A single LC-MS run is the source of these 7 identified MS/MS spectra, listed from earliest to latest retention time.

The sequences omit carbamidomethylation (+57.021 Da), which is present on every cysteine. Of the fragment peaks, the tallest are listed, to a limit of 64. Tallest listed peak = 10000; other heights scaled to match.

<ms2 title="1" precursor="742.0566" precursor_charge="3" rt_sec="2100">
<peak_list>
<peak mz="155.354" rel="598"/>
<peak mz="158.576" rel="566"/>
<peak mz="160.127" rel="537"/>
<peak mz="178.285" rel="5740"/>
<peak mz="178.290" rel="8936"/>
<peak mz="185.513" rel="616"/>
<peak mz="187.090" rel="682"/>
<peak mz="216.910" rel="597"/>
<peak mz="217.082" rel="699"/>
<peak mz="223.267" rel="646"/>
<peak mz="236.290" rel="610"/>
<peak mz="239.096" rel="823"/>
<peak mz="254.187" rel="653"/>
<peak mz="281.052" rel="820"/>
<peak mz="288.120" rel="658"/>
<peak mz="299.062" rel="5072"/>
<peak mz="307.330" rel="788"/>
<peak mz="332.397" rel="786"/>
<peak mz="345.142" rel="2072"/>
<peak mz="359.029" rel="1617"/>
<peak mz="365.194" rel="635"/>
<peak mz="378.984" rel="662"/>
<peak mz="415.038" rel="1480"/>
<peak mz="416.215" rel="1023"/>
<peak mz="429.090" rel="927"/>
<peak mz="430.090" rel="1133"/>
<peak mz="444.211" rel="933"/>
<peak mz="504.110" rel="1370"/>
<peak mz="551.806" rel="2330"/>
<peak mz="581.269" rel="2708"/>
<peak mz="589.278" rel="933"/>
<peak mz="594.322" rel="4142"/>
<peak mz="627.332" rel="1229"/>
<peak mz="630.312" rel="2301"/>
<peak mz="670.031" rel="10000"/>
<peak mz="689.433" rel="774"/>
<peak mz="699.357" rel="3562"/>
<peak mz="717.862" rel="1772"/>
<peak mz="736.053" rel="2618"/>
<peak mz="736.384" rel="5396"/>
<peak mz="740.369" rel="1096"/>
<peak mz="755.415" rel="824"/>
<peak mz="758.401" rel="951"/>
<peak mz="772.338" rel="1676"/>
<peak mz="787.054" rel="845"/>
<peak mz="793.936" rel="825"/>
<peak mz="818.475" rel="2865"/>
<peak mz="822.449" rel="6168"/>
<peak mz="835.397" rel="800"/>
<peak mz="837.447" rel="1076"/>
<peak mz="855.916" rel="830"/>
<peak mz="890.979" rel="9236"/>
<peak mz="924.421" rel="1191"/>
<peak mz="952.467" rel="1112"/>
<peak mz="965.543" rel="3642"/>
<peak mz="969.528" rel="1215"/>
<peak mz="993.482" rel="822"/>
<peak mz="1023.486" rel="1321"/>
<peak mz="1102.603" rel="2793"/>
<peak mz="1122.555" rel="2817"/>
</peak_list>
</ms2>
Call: TDAGVHGTGQVVHFETTALRK
Match confidence: 0.99
Other candidates: none
Error: +3.7 ppm | Intensity explained: 53% | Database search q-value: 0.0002 | Neutral mass: 2223.148 Da | Order not shown by the fragments: T1-D2, T8-Q10, T16-K21
What each peak is:
* 217.082 = b2
* 288.120 = b3
* 345.142 = b4
* 365.194 = int. AGVH
* 416.215 = a5
* 444.211 = b5
* 551.806 = y9^2+
* 581.269 = b6
* 630.312 = b13^2+
* 670.031 = y19^3+
* 689.433 = y6
* 736.053 = precursor-H2O^3+
* 736.384 = precursor-NH3^3+
* 793.936 = y14^2+
* 818.475 = y7
* 822.449 = y15^2+
* 890.979 = y16^2+
* 924.421 = b10
* 952.467 = b19-H2O^2+
* 965.543 = y8
* 1023.486 = b11
* 1102.603 = y9
* 1122.555 = b12

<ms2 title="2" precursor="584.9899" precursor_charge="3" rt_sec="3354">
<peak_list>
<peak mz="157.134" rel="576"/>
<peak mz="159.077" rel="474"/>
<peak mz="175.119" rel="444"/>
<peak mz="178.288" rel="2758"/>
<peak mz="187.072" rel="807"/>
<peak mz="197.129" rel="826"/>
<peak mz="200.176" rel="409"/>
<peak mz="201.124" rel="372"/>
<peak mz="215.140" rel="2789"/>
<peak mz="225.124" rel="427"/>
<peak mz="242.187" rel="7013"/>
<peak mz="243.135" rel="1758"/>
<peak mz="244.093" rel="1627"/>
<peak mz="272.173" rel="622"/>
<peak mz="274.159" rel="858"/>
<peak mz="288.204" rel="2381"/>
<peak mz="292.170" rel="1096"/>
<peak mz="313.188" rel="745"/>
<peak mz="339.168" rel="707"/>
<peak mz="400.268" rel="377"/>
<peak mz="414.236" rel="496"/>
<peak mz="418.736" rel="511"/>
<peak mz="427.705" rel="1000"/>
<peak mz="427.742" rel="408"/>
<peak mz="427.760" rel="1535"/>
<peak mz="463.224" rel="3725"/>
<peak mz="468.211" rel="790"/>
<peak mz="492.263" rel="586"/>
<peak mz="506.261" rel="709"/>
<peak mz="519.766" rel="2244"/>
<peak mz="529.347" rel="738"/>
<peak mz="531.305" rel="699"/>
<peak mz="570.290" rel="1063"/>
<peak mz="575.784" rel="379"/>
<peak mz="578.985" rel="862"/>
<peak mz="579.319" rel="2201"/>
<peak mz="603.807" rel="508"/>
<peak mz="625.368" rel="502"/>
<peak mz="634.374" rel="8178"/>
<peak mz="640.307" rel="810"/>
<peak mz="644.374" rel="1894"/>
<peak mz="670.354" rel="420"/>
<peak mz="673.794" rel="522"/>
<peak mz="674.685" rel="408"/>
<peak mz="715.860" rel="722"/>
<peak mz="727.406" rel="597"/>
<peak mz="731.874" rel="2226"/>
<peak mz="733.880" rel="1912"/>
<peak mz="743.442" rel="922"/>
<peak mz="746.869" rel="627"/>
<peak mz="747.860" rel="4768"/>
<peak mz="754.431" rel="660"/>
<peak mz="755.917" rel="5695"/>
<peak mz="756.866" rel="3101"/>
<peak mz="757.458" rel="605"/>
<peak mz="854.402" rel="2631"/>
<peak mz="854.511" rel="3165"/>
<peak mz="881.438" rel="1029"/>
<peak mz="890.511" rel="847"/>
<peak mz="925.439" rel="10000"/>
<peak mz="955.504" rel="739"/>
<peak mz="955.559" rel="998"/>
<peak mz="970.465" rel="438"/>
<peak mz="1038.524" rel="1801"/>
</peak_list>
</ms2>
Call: EIGGEPSKTPLDLQLR
Match confidence: 0.99
Other candidates: none
Error: +3.5 ppm | Intensity explained: 40% | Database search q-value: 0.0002 | Neutral mass: 1751.948 Da | Order not shown by the fragments: E1-I2, G4-E5, P6-K8, L13-Q14
What each peak is:
* 175.119 = y1
* 215.140 = a2
* 225.124 = b2-H2O
* 243.135 = b2
* 244.093 = int. GGE
* 288.204 = y2
* 313.188 = int. PSK
* 339.168 = b4-H2O
* 414.236 = int. PSKT
* 427.760 = y7^2+
* 468.211 = b5-H2O
* 529.347 = y4
* 578.985 = precursor-H2O^3+
* 579.319 = precursor-NH3^3+
* 603.807 = b12-H2O^2+
* 625.368 = y11-H2O^2+
* 634.374 = y11^2+
* 644.374 = y5
* 727.406 = y13^2+
* 755.917 = y14^2+
* 757.458 = y6
* 854.511 = y7
* 881.438 = b9-H2O
* 955.559 = y8

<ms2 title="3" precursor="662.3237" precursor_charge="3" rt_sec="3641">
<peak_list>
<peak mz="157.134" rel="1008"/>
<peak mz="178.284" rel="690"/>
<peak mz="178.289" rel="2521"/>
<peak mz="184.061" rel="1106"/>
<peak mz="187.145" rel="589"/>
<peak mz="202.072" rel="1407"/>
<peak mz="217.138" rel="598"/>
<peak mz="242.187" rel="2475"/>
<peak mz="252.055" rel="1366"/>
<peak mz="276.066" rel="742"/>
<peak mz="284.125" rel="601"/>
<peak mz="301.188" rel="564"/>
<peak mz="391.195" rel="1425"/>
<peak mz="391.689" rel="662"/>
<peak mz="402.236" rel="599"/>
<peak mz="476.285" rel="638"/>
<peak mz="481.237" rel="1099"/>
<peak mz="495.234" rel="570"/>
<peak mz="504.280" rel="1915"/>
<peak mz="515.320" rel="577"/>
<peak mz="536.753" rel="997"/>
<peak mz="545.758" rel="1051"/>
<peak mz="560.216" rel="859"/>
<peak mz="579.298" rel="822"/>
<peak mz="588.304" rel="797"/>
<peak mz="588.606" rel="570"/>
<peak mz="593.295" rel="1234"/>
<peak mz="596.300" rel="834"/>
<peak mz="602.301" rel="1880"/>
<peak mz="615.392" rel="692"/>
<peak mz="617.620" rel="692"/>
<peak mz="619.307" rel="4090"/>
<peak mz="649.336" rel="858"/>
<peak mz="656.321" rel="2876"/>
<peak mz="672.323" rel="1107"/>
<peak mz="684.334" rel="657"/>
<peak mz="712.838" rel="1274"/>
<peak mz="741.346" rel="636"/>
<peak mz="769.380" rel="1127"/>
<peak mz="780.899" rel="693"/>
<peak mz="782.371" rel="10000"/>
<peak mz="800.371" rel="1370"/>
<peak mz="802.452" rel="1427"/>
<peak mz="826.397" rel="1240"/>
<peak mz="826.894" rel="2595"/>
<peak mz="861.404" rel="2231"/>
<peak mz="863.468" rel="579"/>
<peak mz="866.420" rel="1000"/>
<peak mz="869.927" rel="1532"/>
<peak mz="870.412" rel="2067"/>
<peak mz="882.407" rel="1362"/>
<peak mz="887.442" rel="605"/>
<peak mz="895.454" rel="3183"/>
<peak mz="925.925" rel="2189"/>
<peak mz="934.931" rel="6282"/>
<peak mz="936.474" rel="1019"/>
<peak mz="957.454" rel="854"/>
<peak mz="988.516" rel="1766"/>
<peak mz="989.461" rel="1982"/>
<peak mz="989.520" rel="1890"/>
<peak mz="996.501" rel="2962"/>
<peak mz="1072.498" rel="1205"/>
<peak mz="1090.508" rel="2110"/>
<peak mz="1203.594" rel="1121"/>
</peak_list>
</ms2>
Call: LKEGEDPGYTLYDLSER
Match confidence: 0.99
Other candidates: none
Error: +3.4 ppm | Intensity explained: 47% | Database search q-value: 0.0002 | Neutral mass: 1983.949 Da | Order not shown by the fragments: L1-K2, E3-D6, S15-R17
What each peak is:
* 242.187 = b2
* 391.195 = y3
* 391.689 = y6^2+
* 495.234 = b9^2+
* 504.280 = y4
* 536.753 = b10-H2O^2+
* 545.758 = b10^2+
* 593.295 = b11-H2O^2+
* 602.301 = b11^2+
* 619.307 = y5
* 656.321 = precursor-H2O^3+
* 672.323 = b6
* 741.346 = b13^2+
* 769.380 = b7
* 782.371 = y6
* 826.397 = b8
* 895.454 = y7
* 989.461 = b9
* 996.501 = y8
* 1072.498 = b10-H2O
* 1090.508 = b10
* 1203.594 = b11

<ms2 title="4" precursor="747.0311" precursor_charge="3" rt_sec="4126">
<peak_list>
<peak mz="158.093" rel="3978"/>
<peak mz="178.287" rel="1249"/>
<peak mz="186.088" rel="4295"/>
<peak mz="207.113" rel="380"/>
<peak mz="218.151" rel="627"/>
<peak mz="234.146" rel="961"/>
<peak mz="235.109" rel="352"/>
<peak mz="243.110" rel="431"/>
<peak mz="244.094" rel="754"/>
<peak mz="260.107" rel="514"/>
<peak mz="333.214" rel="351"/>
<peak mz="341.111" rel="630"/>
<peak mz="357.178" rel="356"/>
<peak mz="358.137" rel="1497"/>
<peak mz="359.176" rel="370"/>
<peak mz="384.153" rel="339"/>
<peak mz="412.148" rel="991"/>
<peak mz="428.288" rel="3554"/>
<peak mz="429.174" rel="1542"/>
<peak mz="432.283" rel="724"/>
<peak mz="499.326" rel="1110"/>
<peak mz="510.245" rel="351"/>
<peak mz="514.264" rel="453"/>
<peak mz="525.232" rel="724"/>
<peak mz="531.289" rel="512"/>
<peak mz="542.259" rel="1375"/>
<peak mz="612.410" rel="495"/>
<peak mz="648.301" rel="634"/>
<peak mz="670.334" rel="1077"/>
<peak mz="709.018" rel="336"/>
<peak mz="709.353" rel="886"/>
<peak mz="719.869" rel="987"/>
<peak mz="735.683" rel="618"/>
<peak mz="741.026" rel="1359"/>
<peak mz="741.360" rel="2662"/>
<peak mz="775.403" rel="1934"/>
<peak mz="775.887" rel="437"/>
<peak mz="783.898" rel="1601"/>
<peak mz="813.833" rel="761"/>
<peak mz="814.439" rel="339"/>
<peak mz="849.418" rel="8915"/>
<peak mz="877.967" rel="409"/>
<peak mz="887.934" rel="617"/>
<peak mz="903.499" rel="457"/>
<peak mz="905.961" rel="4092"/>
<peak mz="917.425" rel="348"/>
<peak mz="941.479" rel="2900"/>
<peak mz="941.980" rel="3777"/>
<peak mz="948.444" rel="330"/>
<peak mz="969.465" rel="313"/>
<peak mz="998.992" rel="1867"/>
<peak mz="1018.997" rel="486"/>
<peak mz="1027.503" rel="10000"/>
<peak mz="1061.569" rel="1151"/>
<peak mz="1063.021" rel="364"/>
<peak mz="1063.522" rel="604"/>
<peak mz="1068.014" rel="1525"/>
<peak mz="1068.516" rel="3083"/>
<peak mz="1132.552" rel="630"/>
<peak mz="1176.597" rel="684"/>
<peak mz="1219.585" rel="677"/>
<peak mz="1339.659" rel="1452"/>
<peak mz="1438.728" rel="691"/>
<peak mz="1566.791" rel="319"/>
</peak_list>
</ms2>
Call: NAGDAIMQVYDGTKPMDVVSK
Match confidence: 0.99
Other candidates: none
Error: +2.4 ppm | Intensity explained: 77% | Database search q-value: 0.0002 | Neutral mass: 2238.071 Da | Order not shown by the fragments: G12-T13, P15-D17, S20-K21
What each peak is:
* 158.093 = a2
* 186.088 = b2
* 234.146 = y2
* 243.110 = b3
* 244.094 = int. AGD
* 260.107 = int. MQ
* 333.214 = y3
* 341.111 = b4-NH3
* 357.178 = int. GDAI
* 358.137 = b4
* 359.176 = int. MQV
* 412.148 = b5-NH3
* 429.174 = b5
* 432.283 = y4
* 514.264 = a6
* 525.232 = b6-NH3
* 531.289 = y10^2+
* 542.259 = b6
* 670.334 = y12^2+
* 709.018 = y20^3+
* 719.869 = y13^2+
* 741.026 = precursor-H2O^3+
* 741.360 = precursor-NH3^3+
* 775.403 = y7
* 783.898 = y14^2+
* 849.418 = y15^2+
* 903.499 = y8
* 905.961 = y16^2+
* 941.479 = y17^2+
* 941.980 = y17^2+ iso1
* 998.992 = y18^2+
* 1018.997 = y19-NH3^2+
* 1027.503 = y19^2+
* 1061.569 = y10
* 1063.021 = y20^2+
* 1063.522 = y20^2+ iso1
* 1176.597 = y11
* 1339.659 = y12
* 1438.728 = y13
* 1566.791 = y14

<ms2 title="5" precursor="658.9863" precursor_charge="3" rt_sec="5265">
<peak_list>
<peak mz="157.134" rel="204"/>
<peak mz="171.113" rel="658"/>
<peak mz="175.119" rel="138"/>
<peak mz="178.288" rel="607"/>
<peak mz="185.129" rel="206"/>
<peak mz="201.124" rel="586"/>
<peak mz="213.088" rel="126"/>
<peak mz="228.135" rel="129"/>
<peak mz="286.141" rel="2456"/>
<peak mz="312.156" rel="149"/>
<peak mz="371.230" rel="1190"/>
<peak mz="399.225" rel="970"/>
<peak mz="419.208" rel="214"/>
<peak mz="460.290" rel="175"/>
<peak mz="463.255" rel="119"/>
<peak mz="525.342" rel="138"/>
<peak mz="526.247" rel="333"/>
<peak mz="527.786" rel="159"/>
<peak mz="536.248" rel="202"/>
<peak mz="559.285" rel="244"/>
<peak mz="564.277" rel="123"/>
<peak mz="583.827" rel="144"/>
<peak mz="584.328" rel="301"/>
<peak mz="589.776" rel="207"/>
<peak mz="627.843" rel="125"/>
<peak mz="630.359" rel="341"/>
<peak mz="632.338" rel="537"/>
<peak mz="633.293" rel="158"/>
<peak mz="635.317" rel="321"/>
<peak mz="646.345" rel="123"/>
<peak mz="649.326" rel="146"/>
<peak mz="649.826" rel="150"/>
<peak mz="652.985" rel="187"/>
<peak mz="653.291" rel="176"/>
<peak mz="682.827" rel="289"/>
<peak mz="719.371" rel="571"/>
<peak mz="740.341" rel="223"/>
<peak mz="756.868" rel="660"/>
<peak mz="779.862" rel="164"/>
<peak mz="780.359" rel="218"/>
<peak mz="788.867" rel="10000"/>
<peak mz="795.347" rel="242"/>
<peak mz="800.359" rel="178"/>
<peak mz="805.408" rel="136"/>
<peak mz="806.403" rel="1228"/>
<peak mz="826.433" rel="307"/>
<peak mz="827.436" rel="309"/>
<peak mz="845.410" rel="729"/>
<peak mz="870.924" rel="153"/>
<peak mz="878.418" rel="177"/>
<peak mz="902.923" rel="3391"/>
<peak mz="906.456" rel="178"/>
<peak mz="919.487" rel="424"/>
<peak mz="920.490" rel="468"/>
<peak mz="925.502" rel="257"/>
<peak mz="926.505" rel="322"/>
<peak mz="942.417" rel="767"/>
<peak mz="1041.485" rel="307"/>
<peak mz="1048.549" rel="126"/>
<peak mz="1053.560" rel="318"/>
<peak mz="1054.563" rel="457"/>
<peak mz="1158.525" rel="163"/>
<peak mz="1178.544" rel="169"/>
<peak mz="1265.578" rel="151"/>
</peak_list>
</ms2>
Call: GIDIPDVSHVFNFDM[Oxidation]PR
Match confidence: 0.99
Other candidates: none
Error: +3.3 ppm | Intensity explained: 70% | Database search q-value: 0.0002 | Neutral mass: 1973.937 Da | Order not shown by the fragments: G1-I2, N12-D14, M15-P16
What each peak is:
* 171.113 = b2
* 175.119 = y1
* 213.088 = int. PD
* 286.141 = b3
* 312.156 = int. PDV
* 371.230 = a4
* 399.225 = b4
* 419.208 = y3
* 536.248 = int. PDVSH
* 589.776 = y9^2+
* 633.293 = y10^2+
* 635.317 = int. PDVSHV
* 652.985 = precursor-H2O^3+
* 682.827 = y11^2+
* 740.341 = y12^2+
* 756.868 = y13-CH4SO^2+
* 779.862 = y13-H2O^2+
* 780.359 = y13-NH3^2+
* 788.867 = y13^2+
* 795.347 = y6
* 845.410 = y14^2+
* 870.924 = y15-CH4SO^2+
* 878.418 = y7-CH4SO
* 902.923 = y15^2+
* 942.417 = y7
* 1041.485 = y8
* 1178.544 = y9
* 1265.578 = y10
Probable second peptide in the scan: AIVQLEDGVQISSGDTLAR [z=3] - b2 185.129, y4 460.290, b5 525.342, y6 632.338, y7 719.371, y8 806.403, b8 826.433, y9 919.487, b9 925.502, b10 1053.560

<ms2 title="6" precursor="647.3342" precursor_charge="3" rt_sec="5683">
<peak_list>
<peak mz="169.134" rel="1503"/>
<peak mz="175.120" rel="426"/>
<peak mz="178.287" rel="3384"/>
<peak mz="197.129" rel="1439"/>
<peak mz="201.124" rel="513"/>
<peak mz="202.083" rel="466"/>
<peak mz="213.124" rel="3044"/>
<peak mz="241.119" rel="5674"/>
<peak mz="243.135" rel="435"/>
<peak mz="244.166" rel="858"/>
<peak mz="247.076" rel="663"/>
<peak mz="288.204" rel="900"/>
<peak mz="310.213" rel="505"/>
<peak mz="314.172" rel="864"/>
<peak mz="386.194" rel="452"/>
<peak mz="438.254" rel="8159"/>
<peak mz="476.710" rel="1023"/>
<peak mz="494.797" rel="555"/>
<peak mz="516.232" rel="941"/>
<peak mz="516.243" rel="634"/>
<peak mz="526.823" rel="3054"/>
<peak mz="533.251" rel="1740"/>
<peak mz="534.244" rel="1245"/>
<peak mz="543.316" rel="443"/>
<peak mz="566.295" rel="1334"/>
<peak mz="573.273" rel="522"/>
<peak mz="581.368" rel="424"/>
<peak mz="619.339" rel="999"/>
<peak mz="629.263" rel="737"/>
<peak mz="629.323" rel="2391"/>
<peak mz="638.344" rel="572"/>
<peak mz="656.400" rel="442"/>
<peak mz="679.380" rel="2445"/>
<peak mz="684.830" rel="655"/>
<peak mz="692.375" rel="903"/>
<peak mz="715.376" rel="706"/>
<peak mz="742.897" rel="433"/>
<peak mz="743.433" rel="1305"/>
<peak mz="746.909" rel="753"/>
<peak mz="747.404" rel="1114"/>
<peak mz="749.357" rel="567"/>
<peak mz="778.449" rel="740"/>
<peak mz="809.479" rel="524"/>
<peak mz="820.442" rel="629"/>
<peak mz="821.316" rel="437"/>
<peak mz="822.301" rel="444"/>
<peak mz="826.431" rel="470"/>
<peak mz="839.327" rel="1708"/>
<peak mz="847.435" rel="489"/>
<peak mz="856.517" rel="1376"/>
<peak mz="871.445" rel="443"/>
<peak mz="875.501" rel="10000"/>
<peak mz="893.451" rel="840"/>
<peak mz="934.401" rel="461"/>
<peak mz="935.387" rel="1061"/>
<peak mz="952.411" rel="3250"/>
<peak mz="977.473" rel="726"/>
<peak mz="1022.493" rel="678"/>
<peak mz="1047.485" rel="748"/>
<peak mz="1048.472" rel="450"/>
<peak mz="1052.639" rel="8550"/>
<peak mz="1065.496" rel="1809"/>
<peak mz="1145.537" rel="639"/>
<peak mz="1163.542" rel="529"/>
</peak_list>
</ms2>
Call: MFSNTEELLPVISFNAK
Match confidence: 0.90
Other candidates: none
Error: +2.4 ppm | Intensity explained: 38% | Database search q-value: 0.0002 | Neutral mass: 1938.981 Da | Order not shown by the fragments: M1-E7, S13-K17
What each peak is:
* 201.124 = y2-NH3
* 310.213 = int. LPV
* 438.254 = y8^2+
* 494.797 = y9^2+
* 566.295 = y5
* 679.380 = y6
* 778.449 = y7
* 821.316 = b7-H2O
* 822.301 = b7-NH3
* 839.327 = b7
* 875.501 = y8
* 934.401 = b8-H2O
* 935.387 = b8-NH3
* 952.411 = b8
* 1047.485 = b9-H2O
* 1048.472 = b9-NH3
* 1065.496 = b9

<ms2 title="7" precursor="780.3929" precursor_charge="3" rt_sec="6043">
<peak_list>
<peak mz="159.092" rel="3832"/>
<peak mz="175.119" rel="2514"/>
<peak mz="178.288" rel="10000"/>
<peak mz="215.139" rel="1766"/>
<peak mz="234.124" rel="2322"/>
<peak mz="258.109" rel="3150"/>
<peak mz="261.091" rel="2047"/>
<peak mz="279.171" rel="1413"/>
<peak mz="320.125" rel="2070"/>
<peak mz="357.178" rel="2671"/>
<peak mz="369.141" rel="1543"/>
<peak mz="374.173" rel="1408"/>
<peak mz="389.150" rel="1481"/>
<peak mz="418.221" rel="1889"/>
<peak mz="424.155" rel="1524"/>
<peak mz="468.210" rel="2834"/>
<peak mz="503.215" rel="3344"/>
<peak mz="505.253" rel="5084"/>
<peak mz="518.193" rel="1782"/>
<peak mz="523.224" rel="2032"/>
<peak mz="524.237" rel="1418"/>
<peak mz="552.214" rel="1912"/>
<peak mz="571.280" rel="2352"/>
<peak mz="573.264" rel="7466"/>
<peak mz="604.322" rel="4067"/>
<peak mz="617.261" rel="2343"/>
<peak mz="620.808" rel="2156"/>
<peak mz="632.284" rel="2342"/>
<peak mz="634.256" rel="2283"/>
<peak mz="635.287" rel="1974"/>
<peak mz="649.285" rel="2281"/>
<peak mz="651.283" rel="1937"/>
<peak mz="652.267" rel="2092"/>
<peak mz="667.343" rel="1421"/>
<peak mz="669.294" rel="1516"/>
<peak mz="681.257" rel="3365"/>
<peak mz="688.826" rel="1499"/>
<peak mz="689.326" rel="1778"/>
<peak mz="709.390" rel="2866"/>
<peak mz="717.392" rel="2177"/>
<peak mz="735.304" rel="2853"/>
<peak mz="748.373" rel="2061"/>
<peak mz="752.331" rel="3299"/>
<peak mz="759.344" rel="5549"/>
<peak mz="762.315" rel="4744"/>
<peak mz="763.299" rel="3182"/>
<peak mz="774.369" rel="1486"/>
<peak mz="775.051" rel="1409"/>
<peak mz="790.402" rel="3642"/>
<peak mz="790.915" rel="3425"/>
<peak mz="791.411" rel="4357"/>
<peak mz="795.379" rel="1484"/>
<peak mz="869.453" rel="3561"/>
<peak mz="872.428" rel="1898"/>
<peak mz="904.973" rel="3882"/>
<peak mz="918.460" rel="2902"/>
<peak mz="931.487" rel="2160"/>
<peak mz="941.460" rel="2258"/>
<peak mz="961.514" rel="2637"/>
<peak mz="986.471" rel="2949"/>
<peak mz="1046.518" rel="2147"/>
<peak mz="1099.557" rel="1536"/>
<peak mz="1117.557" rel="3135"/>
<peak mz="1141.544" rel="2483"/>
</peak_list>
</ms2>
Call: LIDQGDDAIAEVLNLWPDADR
Match confidence: 0.90
Other candidates: none
Error: +5.5 ppm | Intensity explained: 18% | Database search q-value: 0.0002 | Neutral mass: 2338.157 Da | Order not shown by the fragments: L1-I9, A10-E11, P17-D20
What each peak is:
* 159.092 = immonium W
* 175.119 = y1
* 573.264 = y5
* 759.344 = y6
* 872.428 = y7
* 941.460 = b9
* 986.471 = y8
* 1099.557 = y9
* 1141.544 = b11

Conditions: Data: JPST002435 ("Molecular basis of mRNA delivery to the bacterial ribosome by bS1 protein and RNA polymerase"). The sample comes from Escherichia coli. Sample details: fraction: peptide SEC fraction 9. Protein cleavage by trypsin. How were the spectra acquired? On Orbitrap Fusion Lumos, using HCD.